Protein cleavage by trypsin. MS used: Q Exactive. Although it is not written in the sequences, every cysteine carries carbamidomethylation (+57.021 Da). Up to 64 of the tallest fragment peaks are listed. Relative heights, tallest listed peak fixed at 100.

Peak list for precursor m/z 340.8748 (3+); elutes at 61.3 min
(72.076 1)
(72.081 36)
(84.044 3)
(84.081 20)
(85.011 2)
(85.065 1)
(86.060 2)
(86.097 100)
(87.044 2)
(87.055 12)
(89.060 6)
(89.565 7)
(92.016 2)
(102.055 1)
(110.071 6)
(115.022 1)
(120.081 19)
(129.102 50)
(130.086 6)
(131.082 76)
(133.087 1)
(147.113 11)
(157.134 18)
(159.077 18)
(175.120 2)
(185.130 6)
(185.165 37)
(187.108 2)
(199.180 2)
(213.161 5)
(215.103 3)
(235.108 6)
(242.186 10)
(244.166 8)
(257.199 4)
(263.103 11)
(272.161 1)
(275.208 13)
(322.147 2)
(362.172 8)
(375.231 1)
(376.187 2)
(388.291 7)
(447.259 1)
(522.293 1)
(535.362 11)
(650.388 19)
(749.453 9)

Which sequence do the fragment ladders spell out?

A neutral mass of 1019.603 Da follows from the precursor at m/z 340.8748 with charge 3+.

y series (read from the C-terminus; start 19.018, water plus a proton):
y1 147.113: +128.095 = K
y2 275.208: +128.095 = K
y3 388.291: +113.083 = L/I
y4 535.362: +147.071 = F
y5 650.388: +115.026 = D
y6 749.453: +99.065 = V
What is left from the last y ion to MH+: 271.16 = unidentified residues

We read the b series from the N-terminus, starting from a proton (1.007):
b2 159.077: +158.070 = a gap consistent with A + S, or G + T
b3 272.161: +113.084 = L/I

Sequence with mass gaps: {158.070}LVDFLKK. Any L could be I.

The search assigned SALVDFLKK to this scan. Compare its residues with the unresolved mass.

Gap 158.070 -> SA (158.069)
Peptide mass: 1019.602 Da (calculated).

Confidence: 99%
Interpreted peaks:
- imm. V, 72.081
- imm. K-17, 84.081
- imm. L/I, 86.097
- imm. F, 120.081
- y1-18, 129.102
- y1-17, 130.086
- a2, 131.082
- y1, 147.113
- AL-28 internal, 157.134
- b2, 159.077
- AL internal, 185.130
- LV-28 internal, 185.165
- VD-28 internal, 187.108
- LV internal, 213.161
- VD internal, 215.103
- DF-28 internal, 235.108
- LK internal, 242.186
- a3, 244.166
- y2-18, 257.199
- DF internal, 263.103
- b3, 272.161
- y2, 275.208
- VDF internal, 362.172
- y6(2+), 375.231
- DFL internal, 376.187
- y3, 388.291
- y4, 535.362
- y5, 650.388
- y6, 749.453